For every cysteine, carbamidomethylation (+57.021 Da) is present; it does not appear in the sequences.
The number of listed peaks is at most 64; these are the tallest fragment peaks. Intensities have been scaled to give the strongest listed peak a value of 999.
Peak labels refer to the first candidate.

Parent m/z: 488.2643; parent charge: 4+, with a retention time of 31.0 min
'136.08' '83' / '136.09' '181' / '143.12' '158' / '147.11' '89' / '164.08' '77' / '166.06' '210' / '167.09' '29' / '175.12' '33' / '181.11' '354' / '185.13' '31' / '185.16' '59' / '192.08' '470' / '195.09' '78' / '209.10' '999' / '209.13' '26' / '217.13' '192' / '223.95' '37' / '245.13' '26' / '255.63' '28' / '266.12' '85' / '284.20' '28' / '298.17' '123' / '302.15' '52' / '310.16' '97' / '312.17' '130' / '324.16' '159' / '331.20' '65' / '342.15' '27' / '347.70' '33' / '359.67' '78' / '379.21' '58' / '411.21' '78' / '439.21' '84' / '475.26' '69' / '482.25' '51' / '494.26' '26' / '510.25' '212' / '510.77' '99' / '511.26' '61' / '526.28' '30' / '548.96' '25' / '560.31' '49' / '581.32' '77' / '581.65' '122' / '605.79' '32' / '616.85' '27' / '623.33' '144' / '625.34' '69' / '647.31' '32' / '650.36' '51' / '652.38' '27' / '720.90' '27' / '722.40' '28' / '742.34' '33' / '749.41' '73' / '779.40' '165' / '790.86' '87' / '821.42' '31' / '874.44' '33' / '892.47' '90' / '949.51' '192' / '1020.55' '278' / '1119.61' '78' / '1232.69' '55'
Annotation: 209.10 b2 | 181.11 a2 | 1020.55 y9 | 510.25 b5 | 217.13 int PF-28 | 949.51 y8 | 779.40 y6 | 324.16 b6(2+) | 623.33 int PFGHAL | 298.17 y7(3+) | 581.65 y16(3+) M+1 | 510.77 y9(2+) | 147.11 y1 | 266.12 int GHA | 439.21 int HPFG | 136.08 imm. Y | 195.09 int GH | 359.67 b7(2+) | 1119.61 y10 | 581.32 y16(3+) | 749.41 y14(2+) | 475.26 y8(2+) | 331.20 y3 | 379.21 int GHAL | 1232.69 y11 | 302.15 int PFG | 650.36 y5 | 482.25 a5 | 560.31 y10(2+) | 647.31 b6 | 185.13 int AL | 167.09 int GH-28 | 284.20 int ALV | 255.63 b5(2+) | 616.85 y11(2+) | 342.15 int FGH | 652.38 y12(2+) | 720.90 y13(2+) | 245.13 int PF | 494.26 y4 | 548.96 y15(3+)
Best hit: AHPFGHALVAGIERYPSK, 99%
Chemical formula: C90H136N26O23 | Order not fixed by the main ion series: A1-H2, P16-S17

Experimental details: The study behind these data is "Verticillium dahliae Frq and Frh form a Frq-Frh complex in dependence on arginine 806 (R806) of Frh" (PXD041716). This one is from Verticillium dahliae JR2. The study tests whether the clock proteins Frq and Frh of the plant pathogenic fungus Verticillium dahliae form a complex, and whether this depends on arginine 806 of Frh. GFP pull-downs from strains expressing Frh-GFP or Frh(R806H)-GFP were compared with a wild-type control carrying free GFP, in three biological replicates. Sample details: strain: JR2; material: mycelium; medium: simulated xylem medium (liquid); time: 2 days. Digestion was done with trypsin. Setup: Q Exactive HF, HCD.